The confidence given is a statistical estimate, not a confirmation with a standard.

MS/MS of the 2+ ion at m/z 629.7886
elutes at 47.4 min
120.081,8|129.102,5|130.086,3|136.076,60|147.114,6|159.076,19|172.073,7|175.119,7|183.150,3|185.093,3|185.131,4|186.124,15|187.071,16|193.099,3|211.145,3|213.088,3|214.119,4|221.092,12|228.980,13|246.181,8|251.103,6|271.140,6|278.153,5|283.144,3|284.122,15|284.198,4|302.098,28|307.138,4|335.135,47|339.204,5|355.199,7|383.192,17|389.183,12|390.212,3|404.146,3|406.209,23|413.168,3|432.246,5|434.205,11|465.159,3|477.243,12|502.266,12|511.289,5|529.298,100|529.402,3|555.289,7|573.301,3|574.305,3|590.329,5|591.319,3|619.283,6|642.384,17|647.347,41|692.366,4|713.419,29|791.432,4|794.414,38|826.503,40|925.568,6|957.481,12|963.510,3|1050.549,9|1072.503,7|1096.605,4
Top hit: DADYFGLSSQR, probability 0.99
Mods: none; Elemental formula: C54H79N15O20; Theoretical neutral mass: 1257.5626 Da; Explained intensity: 33%; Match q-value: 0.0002
Identified fragments:
120.081,8 <imm(F)>|129.102,5 <n/a>|130.086,3 <n/a>|136.076,60 <imm(Y)>|147.114,6 <n/a>|159.076,19 <a2>|172.073,7 <n/a>|175.119,7 <y1>|183.150,3 <n/a>|185.093,3 <n/a>|185.131,4 <n/a>|186.124,15 <n/a>|187.071,16 <b2>|193.099,3 <n/a>|211.145,3 <n/a>|213.088,3 <n/a>|214.119,4 <n/a>|221.092,12 <n/a>|228.980,13 <n/a>|246.181,8 <n/a>|251.103,6 <n/a>|271.140,6 <n/a>|278.153,5 <n/a>|283.144,3 <n/a>|284.122,15 <n/a>|284.198,4 <n/a>|302.098,28 <b3>|307.138,4 <n/a>|335.135,47 <n/a>|339.204,5 <n/a>|355.199,7 <n/a>|383.192,17 <n/a>|389.183,12 <n/a>|390.212,3 <y3>|404.146,3 <n/a>|406.209,23 <n/a>|413.168,3 <n/a>|432.246,5 <n/a>|434.205,11 <n/a>|465.159,3 <b4>|477.243,12 <y4>|502.266,12 <n/a>|511.289,5 <n/a>|529.298,100 <n/a>|529.402,3 <n/a>|555.289,7 <n/a>|573.301,3 <y5-NH3>|574.305,3 <n/a>|590.329,5 <y5>|591.319,3 <n/a>|619.283,6 <n/a>|642.384,17 <n/a>|647.347,41 <y6>|692.366,4 <n/a>|713.419,29 <n/a>|791.432,4 <n/a>|794.414,38 <y7>|826.503,40 <n/a>|925.568,6 <n/a>|957.481,12 <y8>|963.510,3 <n/a>|1050.549,9 <n/a>|1072.503,7 <y9>|1096.605,4 <n/a>
Apparently also in the isolation window: YGNVIAIPGEVK, charge 2, m/z 630.35; its peaks: y1 147.11, b2 221.09, y2 246.18, b3 335.14, y4 432.25, b4 434.21, y5 529.30, y6 642.38, y7 713.42, y8 826.50, y9 925.57

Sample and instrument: Proteins were proteolysed with trypsin. Recorded with HCD fragmentation (instrument: Orbitrap Exploris 480).